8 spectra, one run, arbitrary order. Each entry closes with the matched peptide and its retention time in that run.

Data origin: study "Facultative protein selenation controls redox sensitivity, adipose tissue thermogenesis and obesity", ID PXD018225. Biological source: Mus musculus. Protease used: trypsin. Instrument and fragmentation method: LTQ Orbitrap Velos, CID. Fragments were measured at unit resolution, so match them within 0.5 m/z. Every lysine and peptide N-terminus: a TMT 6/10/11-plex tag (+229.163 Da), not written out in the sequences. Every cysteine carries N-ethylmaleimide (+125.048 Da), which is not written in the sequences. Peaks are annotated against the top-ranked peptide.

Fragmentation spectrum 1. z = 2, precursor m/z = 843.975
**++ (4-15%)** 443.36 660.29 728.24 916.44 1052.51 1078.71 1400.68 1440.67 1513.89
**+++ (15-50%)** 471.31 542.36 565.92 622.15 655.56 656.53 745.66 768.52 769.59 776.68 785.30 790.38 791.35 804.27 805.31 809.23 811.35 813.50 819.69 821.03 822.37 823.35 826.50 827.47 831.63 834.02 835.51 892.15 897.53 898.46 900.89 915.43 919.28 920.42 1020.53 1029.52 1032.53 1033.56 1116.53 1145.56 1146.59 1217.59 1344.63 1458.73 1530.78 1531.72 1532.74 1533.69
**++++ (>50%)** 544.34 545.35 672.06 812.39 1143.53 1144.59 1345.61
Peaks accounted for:
544.34  y4
1143.53  b9
655.56  b5
542.36  b4
768.52  b6
1145.56  y9
897.53  b7
656.53  b5+i
1032.53  y8
919.28  y7
471.31  b3
1344.63  y12
790.38  y6
443.36  a3
Plausible peptides:
- LGAALIEMDQQLR 99%
RT (min): 84.9

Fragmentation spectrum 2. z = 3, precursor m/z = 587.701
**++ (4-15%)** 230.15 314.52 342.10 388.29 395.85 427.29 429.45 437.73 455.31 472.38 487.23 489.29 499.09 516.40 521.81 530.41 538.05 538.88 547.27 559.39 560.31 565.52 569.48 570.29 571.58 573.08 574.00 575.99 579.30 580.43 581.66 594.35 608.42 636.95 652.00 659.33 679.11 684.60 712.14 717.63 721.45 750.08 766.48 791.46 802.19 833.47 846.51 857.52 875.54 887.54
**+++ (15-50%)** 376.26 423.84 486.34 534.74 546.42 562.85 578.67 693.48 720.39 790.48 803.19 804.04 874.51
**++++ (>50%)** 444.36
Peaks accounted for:
444.36  y6^2
874.51  b5
486.34  b6^2
534.74  b7^2
546.42  y3
790.48  y5
376.26  y1
693.48  y4
437.73  b5^2
887.54  y6
395.85  y5^2
608.42  b8^2
857.52  b5-NH3
875.54  b5+i
636.95  b9^2
489.29  y2
547.27  y3+i
791.46  y5+i
Plausible peptides:
- IREFVPPFGIK 99%
RT (min): 71.9

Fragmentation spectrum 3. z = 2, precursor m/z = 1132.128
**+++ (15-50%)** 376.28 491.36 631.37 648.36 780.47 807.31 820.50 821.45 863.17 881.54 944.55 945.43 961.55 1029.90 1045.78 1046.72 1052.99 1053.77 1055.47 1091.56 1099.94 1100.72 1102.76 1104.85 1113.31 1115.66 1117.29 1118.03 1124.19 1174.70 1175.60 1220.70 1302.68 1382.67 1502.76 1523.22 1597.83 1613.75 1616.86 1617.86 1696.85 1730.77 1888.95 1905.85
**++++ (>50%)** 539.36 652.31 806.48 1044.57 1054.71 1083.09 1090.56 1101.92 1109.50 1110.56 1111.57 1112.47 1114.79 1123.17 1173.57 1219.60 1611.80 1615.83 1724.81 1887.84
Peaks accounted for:
1615.83  y11
1090.56  b7
1044.57  y6
1123.17  prec-H2O^2
1219.60  b8
1173.57  y7
539.36  y2
1724.81  b12
1887.84  b13
1611.80  b11
806.48  b11^2
652.31  y3
648.36  b3
881.54  y5
376.28  y1
1382.67  b9
1091.56  b7+i
1302.68  y8
820.50  a5
780.47  y4
1502.76  y10
1730.77  y12
944.55  b6-NH3 or b13^2
961.55  b6
1174.70  y7+i
1888.95  b13+i
1220.70  b8+i
1597.83  y11-H2O
1616.86  y11+i
631.37  b3-NH3
Plausible peptides:
- FRDLSIEEYTQIYK 99%
RT (min): 72.0

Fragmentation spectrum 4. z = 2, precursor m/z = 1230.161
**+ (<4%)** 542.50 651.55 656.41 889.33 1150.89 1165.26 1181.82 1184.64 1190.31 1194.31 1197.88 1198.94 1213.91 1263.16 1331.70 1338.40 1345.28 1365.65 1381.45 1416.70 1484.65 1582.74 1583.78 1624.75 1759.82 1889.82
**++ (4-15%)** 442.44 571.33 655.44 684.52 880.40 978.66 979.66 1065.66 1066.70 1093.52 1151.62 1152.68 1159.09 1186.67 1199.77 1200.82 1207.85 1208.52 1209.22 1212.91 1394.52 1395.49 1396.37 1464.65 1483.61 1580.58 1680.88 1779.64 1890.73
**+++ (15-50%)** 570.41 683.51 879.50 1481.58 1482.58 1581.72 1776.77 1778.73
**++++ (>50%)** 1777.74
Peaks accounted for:
683.51  b4
1776.77  y12
570.41  b3
1481.58  y9
879.50  b6 or y4
684.52  b4+i
1580.58  y10
978.66  b7
571.33  b3+i
442.44  b2
1394.52  y8
1065.66  b8
655.44  a4
1464.65  y9-NH3
1759.82  y12-NH3
651.55  y3
542.50  a3
1889.82  y13
Plausible peptides:
- VLQLPVVSGTCECFQK 99%
RT (min): 136.7

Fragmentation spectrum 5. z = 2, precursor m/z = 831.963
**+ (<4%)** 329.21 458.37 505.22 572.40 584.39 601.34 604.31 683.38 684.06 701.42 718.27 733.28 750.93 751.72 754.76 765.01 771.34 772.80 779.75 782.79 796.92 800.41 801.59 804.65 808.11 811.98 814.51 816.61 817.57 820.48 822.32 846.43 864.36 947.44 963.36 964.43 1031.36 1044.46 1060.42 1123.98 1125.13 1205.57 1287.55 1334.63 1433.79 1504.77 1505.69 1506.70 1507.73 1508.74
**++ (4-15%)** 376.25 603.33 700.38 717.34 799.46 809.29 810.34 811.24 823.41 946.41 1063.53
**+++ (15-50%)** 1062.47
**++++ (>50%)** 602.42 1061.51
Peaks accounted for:
1061.51  b7
602.42  y3
1062.47  b7+i
603.33  y3+i
376.25  y1
799.46  b5
700.38  b4
717.34  y4
864.36  y5
1287.55  b9
1334.63  y9
458.37  b2
1205.57  y8
1044.46  b7-NH3
800.41  b5+i
771.34  a5
329.21  b1
572.40  b3
963.36  y6
718.27  y4+i
846.43  y5-H2O
701.42  b4+i
Plausible peptides:
- VENQVFDPEK 99%
RT (min): 34.8

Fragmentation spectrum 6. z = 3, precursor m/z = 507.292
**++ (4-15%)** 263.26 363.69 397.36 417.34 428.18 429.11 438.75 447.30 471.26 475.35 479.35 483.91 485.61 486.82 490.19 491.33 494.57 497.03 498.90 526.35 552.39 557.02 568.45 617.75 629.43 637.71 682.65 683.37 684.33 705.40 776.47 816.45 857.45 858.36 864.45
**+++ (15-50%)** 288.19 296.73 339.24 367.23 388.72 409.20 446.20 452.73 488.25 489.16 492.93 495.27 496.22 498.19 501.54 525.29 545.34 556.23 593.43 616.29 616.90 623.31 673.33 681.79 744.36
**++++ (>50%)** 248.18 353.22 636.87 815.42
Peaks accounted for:
353.22  b4^2
815.42  y7
248.18  b2^2
495.27  b2
388.72  b5^2
452.73  b6^2
501.54  prec-H2O^3
339.24  a1
744.36  y6
616.29  y5
616.90  b9^2
488.25  b7^2
545.34  y4
296.73  b3^2
288.19  y2
496.22  b2+i
367.23  b1
673.33  b10^2
776.47  b5
417.34  y3
363.69  y6-H2O^2
479.35  b7-H2O^2
552.39  b8^2
705.40  b4
816.45  y7+i
568.45  y10-H2O^2
Plausible peptides:
- HQPLAQAQELR 99%
RT (min): 18.7

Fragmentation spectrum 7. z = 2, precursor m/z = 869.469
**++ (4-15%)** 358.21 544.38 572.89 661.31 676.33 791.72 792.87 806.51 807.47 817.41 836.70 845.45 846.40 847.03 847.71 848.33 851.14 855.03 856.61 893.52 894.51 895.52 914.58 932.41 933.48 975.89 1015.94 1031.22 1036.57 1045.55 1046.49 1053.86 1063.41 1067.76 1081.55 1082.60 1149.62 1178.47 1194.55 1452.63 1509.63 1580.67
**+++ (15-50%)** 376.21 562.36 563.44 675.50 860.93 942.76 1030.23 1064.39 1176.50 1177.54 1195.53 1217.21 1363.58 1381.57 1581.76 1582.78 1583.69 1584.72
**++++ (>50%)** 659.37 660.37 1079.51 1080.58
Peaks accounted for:
659.37  b4
1079.51  y6
1177.54  y7-NH3
562.36  y2
376.21  y1
1176.50  b8
1363.58  y8-NH3
675.50  y3
893.52  y5
1063.41  b7
845.45  b5
932.41  b6
806.51  y4
358.21  b2
1194.55  y7
1046.49  b7-NH3
817.41  a5
914.58  b6-H2O
1178.47  y7-NH3+i
1045.55  b7-H2O
Plausible peptides:
- GAWDWSMLWK 99%
RT (min): 113.6

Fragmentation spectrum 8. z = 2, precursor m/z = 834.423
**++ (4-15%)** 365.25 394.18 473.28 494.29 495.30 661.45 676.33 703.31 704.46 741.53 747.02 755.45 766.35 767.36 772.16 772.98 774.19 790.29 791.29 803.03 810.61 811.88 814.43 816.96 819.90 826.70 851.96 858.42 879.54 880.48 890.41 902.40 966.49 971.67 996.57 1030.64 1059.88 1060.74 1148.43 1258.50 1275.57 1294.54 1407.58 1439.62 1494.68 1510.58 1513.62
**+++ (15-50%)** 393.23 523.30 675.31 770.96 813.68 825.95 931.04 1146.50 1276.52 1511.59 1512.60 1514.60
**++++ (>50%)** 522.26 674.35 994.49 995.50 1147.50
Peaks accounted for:
674.35  y5
522.26  b2
994.49  b6
1146.50  y9
523.30  b2+i
393.23  b1
494.29  a2
766.35  b4
879.54  b5
902.40  y7
365.25  a1
966.49  a6
1258.50  y10-NH3
394.18  b1+i
Plausible peptides:
- YEPFLDCALSR 99%
RT (min): 84.0